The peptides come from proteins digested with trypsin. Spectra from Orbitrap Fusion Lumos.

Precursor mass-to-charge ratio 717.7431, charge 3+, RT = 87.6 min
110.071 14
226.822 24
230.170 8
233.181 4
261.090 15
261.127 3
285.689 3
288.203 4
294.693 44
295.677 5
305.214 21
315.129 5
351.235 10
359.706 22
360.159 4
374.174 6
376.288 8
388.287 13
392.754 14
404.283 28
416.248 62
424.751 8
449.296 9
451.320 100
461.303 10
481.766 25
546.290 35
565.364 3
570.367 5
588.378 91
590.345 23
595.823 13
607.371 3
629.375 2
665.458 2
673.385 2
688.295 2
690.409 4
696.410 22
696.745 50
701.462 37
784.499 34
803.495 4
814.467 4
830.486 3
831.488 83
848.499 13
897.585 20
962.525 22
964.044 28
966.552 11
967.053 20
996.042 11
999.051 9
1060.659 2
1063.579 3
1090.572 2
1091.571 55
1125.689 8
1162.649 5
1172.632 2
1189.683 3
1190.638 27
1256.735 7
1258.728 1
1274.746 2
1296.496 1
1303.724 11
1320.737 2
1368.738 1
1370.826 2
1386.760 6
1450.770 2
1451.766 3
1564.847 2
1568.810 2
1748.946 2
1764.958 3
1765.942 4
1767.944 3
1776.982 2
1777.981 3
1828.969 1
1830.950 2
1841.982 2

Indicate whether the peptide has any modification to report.
Yep: a TMTpro tag on the N-terminus, oxidation on M10 and a TMTpro tag on K13.

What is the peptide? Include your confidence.
(+304.21)-VGEQLMEVLM(+15.99)LHK(+304.21) (99%)

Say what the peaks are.
  451.32 y1
  588.38 y2
  294.69 y2^2
  701.46 y3
  351.24 y3^2
  848.50 y4
  424.75 y4^2
  1060.66 y6
  1189.68 y7
  1320.74 y8
  404.28 b1
  461.30 b2
  590.35 b3
  831.49 b5
  962.53 b6
  1091.57 b7
  1190.64 b8
  1303.72 b9
  1450.77 b10
  570.37 y2-H2O
  784.50 y4-CH4SO
  830.49 y4-H2O
  392.75 y4-CH4SO^2
  897.59 y5-CH4SO
  1125.69 y7-CH4SO
  1256.74 y8-CH4SO
  814.47 b5-NH3
  1172.63 b8-H2O
  1386.76 b10-CH4SO
  376.29 a1
  803.50 a5
  1063.58 a7
  1162.65 a8
  696.41 p-CH4SO^3
  261.09 int. ME
  261.13 int. LM(+15.99)
  315.13 int. GEQ
  360.16 int. MEV
  374.17 int. LME
  110.07 imm. H
  305.21 intact tag
  696.75 p-CH4SO^3 isotope

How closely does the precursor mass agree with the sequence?
From the calculated m/z, 717.7436, an error of -0.6 ppm follows.

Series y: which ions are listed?
y1, y2, y3, y4, y6, y7 and y8.

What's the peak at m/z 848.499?
m/z 848.499 = y4; the last 4 residues (MLHK), charge 1+.